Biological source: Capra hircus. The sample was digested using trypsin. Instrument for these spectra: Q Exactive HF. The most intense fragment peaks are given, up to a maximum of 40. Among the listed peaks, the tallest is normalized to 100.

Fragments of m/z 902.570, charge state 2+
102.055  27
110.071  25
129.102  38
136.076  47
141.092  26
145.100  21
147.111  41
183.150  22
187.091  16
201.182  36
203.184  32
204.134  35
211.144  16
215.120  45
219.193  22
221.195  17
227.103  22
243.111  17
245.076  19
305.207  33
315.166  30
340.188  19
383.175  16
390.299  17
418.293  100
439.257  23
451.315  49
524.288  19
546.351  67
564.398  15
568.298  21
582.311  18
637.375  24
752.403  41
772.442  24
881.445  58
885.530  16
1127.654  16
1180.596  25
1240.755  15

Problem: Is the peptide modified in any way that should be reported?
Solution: Yes, an iTRAQ 8-plex tag on the N-terminus and an iTRAQ 8-plex tag on K10.

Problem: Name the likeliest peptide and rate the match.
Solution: (itraq8)-IQPEILELIK(itraq8) [99%]

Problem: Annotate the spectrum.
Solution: 451.315: y1+, 564.398: y2+, 418.293: b1+, 546.351: b2+, 772.442: b4+, 885.530: b5+, 1127.654: b7+, 390.299: a1+, 582.311: internal-PEILE, 102.055: imm(E)

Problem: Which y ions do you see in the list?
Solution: y1 and y2.

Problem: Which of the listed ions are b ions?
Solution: b1, b2, b4, b5 and b7.

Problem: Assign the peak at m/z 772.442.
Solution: The peak at m/z 772.442 is the ion b4+, which here means the first 4 residues (IQPE), charge 1+.

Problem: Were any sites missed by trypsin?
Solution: None.